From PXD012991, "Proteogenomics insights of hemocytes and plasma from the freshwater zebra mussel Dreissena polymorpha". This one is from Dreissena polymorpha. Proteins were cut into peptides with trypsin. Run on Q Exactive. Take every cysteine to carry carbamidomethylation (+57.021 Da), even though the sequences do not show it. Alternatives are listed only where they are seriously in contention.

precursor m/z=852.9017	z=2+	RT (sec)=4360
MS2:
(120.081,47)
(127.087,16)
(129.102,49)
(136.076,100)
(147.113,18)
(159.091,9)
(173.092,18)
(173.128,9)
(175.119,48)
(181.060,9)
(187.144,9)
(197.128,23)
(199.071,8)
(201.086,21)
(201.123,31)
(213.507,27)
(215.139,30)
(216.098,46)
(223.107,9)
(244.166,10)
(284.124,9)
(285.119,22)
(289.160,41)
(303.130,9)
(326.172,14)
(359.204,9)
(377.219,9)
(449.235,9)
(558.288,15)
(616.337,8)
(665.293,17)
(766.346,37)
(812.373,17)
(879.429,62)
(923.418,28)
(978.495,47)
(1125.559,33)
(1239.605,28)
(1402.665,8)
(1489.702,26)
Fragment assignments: 175.119 -> y1 +R | 289.160 -> y3 +GG | 665.293 -> y6 +NFD | 766.346 -> y7 +T | 879.429 -> y8 +L | 978.495 -> y9 +V | 1125.559 -> y10 +F | 1239.605 -> y11 +N | 1402.665 -> y12 +Y | 1489.702 -> y13 +S | 216.098 -> b2 +SQ | 303.130 -> b3 +S | 199.071 -> b2-NH3 | 285.119 -> b3-H2O | 187.144 -> internal-LT-CO | 197.128 -> internal-LT-H2O | 215.139 -> internal-LT | 120.081 -> immonium F | 136.076 -> immonium Y
Best hit: SQSYNFVLTNFDGGR
P(correct): 99%
Formula: C75H109N21O25 | Mass error: -0.9 ppm | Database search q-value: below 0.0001 | Source protein: UDENN domain-containing protein (DPMN_008496, A0A9D4MYH5) | Position in protein: 227-241 | Organism: Dreissena polymorpha | Measured neutral mass: 1703.789 Da | Order taken from the database: S1-Q2, N10-D12